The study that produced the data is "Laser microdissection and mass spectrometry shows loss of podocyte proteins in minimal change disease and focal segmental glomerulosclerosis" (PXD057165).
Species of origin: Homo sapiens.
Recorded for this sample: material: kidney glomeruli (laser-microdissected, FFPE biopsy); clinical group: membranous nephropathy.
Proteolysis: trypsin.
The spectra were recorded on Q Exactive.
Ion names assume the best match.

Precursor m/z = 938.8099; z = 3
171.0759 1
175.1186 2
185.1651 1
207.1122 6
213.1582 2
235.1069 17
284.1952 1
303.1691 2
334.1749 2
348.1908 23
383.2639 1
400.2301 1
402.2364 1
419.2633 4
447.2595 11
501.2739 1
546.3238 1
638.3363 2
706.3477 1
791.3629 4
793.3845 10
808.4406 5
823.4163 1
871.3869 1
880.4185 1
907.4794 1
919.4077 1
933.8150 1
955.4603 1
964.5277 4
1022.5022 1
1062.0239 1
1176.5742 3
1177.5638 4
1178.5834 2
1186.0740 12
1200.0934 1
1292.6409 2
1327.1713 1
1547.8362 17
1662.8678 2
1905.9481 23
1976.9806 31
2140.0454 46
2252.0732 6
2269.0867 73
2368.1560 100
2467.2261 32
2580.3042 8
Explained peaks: 175.1186 [y1], 185.1651 [internal LV-CO], 207.1122 [a2], 213.1582 [internal LV], 235.1069 [b2], 284.1952 [internal ALV], 348.1908 [b3], 383.2639 [internal ALVV], 400.2301 [y3], 419.2633 [a4], 447.2595 [b4], 501.2739 [y4], 546.3238 [b5], 638.3363 [y5], 808.4406 [y7], 823.4163 [y15-NH3 2+], 964.5277 [y9], 1547.8362 [y14], 1662.8678 [y15], 1905.9481 [y17], 1976.9806 [y18], 2140.0454 [y19], 2252.0732 [y20-NH3], 2269.0867 [y20], 2368.1560 [y21], 2467.2261 [y22], 2580.3042 [y23]
Best candidate: YALVVEYANEDARQEVGVAVHTPQR (confident, 99%)
Elemental formula: C123H192N36O40; Precursor mass error: -0.6 ppm; Explained intensity: 88%; Bond coverage: 15 of 24; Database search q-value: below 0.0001; Protein: Laminin subunit alpha-5 (LAMA5, O15230); Organism: Homo sapiens